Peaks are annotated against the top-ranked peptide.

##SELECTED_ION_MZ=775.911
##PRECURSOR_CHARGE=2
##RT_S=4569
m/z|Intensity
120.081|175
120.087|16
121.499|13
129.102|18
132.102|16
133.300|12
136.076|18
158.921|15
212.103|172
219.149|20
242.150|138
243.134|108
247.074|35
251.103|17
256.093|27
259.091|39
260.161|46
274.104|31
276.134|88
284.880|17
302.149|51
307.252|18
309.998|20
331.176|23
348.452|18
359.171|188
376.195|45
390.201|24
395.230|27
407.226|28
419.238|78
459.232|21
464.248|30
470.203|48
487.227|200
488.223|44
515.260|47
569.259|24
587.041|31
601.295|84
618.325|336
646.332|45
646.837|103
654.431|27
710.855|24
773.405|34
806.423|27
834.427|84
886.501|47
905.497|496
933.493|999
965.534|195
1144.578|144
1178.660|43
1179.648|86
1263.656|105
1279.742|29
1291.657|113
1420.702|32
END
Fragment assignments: 132.102 is y1 +L; 260.161 is y2 +Q; 407.226 is y3 +F; 618.325 is y5 +PN; 419.238 is b3 +YVR; 834.427 is b8; 933.493 is b9 +V; 1144.578 is b11 +PN; 1291.657 is b12 +F; 646.332 is b12++; 242.150 is y2-H2O; 243.134 is y2-NH3; 390.201 is y3-NH3; 601.295 is y5-NH3; 905.497 is a9; 1263.656 is a12; 212.103 is PN internal; 276.134 is FQ internal; 359.171 is PNF internal; 487.227 is PNFQ internal; 515.260 is PGGGFV internal; 120.081 is immonium F; 136.076 is immonium Y
ID: YVRPGGGFVPNFQL
P(correct): 90%
Modified residues: none; Molecular formula: C74H107N19O18; Calculated monoisotopic mass: 1549.8041 Da; From protein: Glutathione peroxidase 3 (GPX3, P22352); Protein positions: 121-134; Taxon: Homo sapiens; Precursor neutral mass: 1549.807 Da; Peptide ends: one end was not made by the enzyme; Order taken from the database: Y1-R3, P4-F8, P10-N11

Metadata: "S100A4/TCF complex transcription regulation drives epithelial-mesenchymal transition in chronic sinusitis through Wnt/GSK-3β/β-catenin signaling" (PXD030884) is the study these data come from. Taxon: Homo sapiens. The peptides result from digestion with trypsin. Peptides were fragmented with HCD and the spectra were recorded on Q Exactive HF.